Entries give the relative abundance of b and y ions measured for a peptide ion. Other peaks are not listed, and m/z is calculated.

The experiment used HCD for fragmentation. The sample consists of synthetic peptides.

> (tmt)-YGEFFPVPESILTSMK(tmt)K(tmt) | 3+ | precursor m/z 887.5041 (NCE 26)
376.28 26 y1+
393.23 19 b1+
476.31 14 y4++
526.83 20 y5++
579.30 25 b3+
583.37 25 y6++
683.43 16 y8++
726.37 17 b4+
733.53 16 y2+
796.48 99 y10++
873.43 79 b5+
894.54 100 y12++
951.61 30 y4+
968.07 15 y13++
1041.61 31 y14++
1052.65 28 y5+
1069.56 67 b7+
1134.64 21 y16++
1165.74 13 y6+

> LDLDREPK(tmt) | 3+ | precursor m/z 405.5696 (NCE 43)
229.12 29 b2+
237.17 7 y2++
376.28 41 y1+
379.74 48 y4++
437.25 15 y5++
473.33 100 y2+
493.80 46 y6++
551.31 31 y7++
602.37 11 y3+

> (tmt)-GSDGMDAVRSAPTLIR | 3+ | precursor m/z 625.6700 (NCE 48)
175.12 100 y1+
287.19 9 b1+
288.20 10 y2+
300.20 2 y5++
374.22 9 b2+
401.29 6 y3+
457.28 5 y8++
489.25 47 b3+
502.33 5 y4+
506.82 1 y9++
542.34 17 y10++
546.27 46 b4+
559.78 7 b9++
599.39 20 y5+
603.29 6 b10++
638.81 8 b11++
665.37 4 y12++
670.42 9 y6+
677.31 11 b5+
687.34 2 b12++
693.88 5 y13++
737.86 5 b13++
757.46 19 y7+
792.34 46 b6+
863.38 13 b7+
962.45 3 b8+

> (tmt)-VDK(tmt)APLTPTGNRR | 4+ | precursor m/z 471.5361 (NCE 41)
175.12 40 y1+
251.65 2 y4++
329.24 6 b1+
331.22 2 y2+
350.70 17 y6++
401.27 45 b3++
436.78 100 b4++
444.27 21 b2+
445.26 4 y3+
457.76 1 y8++
480.63 2 y11+++
502.28 4 y4+
506.29 6 y9++
541.85 21 b6++
592.38 4 b7++
603.33 4 y5+
700.38 15 y6+
801.43 3 y7+
914.52 1 y8+
1011.57 2 y9+

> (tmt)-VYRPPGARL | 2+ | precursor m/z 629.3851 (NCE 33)
288.20 1 y2+
329.24 6 b1+
465.27 2 y8++
485.79 1 b7++
492.30 2 b2+
563.84 100 b8++
610.37 20 y6+
648.40 13 b3+
929.53 2 y8+
970.57 2 b7+

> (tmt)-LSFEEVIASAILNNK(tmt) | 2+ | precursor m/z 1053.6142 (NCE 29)
343.25 38 b1+
376.28 37 y1+
430.29 11 b2+
490.32 10 y2+
577.35 10 b3+
604.36 51 y3+
706.40 35 b4+
717.45 71 y4+
830.53 37 y5+
835.44 44 b5+
901.57 29 y6+
934.51 91 b6+
988.60 80 y7+
1047.59 100 b7+
1059.64 97 y8+
1118.63 72 b8+
1172.72 74 y9+
1205.66 16 b9+
1271.79 40 y10+
1276.70 16 b10+
1389.78 38 b11+
1400.83 33 y11+
1502.87 16 b12+
1763.97 28 y14+

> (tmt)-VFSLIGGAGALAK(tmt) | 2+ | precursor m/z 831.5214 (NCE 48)
329.24 100 b1+
376.28 41 y1+
447.31 29 y2+
476.31 59 b2+
560.40 12 y3+
563.34 88 b3+
631.43 5 y4+
676.42 29 b4+
688.46 8 y5+
759.49 2 y6+
789.51 8 b5+
816.51 3 y7+
846.53 5 b6+
873.54 7 y8+
903.55 5 b7+
974.59 3 b8+
986.62 2 y9+
1031.61 4 b9+
1102.65 2 b10+

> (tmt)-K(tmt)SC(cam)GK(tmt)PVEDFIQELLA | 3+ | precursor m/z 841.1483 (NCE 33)
203.14 22 y2+
624.89 13 b5++
722.95 13 b7++
787.47 17 b8++
844.48 9 y13++
844.98 48 b9++
918.52 39 b10++
975.06 61 b11++
1039.09 35 b12++
1103.61 100 b13++
1160.15 30 b14++

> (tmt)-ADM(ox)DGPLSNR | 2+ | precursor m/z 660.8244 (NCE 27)
175.12 8 y1+
289.16 3 y2+
301.21 5 b1+
376.19 2 y3+
416.23 28 b2+
563.27 1 b3+
586.33 1 y5+
643.35 100 y6+
678.30 64 b4+
735.32 3 b5+
758.38 2 y7+
905.41 7 y8+
945.45 4 b7+
1020.44 1 y9+
1032.49 2 b8+
1146.53 1 b9+

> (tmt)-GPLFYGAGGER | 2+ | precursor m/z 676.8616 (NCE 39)
175.12 96 y1+
287.19 84 b1+
304.16 3 y2+
361.18 6 y3+
384.24 11 b2+
418.20 14 y4+
489.24 9 y5+
497.33 59 b3+
546.26 32 y6+
644.40 100 b4+
709.33 39 y7+
807.46 29 b5+
856.39 33 y8+
864.48 43 b6+
935.52 19 b7+
969.48 11 y9+
992.54 15 b8+
1049.56 17 b9+
1066.53 48 y10+
1178.60 26 b10+

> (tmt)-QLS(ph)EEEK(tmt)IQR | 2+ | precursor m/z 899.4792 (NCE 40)
175.12 51 y1+
303.18 12 y2+
358.23 100 b1+
416.26 11 y3+
471.31 22 b2+
902.56 15 y5+
1031.60 13 y6+
1160.65 4 y7+